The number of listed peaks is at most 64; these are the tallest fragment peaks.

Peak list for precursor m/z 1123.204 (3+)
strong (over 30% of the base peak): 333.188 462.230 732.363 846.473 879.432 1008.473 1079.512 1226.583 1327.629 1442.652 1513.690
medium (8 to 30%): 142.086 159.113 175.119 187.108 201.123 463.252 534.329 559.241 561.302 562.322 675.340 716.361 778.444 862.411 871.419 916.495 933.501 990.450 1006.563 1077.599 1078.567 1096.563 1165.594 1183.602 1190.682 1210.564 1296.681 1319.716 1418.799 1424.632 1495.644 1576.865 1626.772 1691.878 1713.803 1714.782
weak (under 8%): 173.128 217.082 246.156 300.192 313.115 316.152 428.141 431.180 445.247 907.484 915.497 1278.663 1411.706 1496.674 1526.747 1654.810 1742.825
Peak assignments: {"142.086": "b2-NH3²⁺", "159.113": "a1", "173.128": "internal-LS-CO", "175.119": "y1", "201.123": "internal-LS", "217.082": "internal-DT", "246.156": "y2", "300.192": "b2", "316.152": "internal-SLD", "333.188": "y3", "431.180": "internal-SLDD", "445.247": "b3-H2O", "462.230": "y4", "463.252": "b3", "534.329": "a4", "561.302": "y5", "562.322": "b4", "675.340": "y6", "716.361": "b6-NH3", "732.363": "y7", "846.473": "b7", "862.411": "y8-NH3", "871.419": "b15²⁺", "879.432": "y8", "915.497": "b8-H2O", "933.501": "b8", "1008.473": "y9", "1078.567": "b9-H2O", "1079.512": "y10", "1096.563": "b9", "1165.594": "b10-H2O", "1183.602": "b10", "1226.583": "y11", "1278.663": "b11-H2O", "1296.681": "b11", "1327.629": "y12", "1411.706": "b12", "1424.632": "y13-H2O", "1442.652": "y13", "1496.674": "y14-NH3", "1513.690": "y14", "1526.747": "b13", "1626.772": "y15", "1654.810": "b14", "1713.803": "y16"}
Interpretation: K(cm)IYVGNLSYSLDDQSLADTFAEFGNVESAR, moderate, 75%; alternatively anything else, very low, 25%

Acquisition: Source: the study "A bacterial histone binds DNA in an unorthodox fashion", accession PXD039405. Recorded for this sample: organism: Bdellovibrio bacteriovorus; material: cells; extract: whole cell extract; method: Q Exactive, HCD, 120 min gradient. Digestion: trypsin. Fragmentation method: HCD.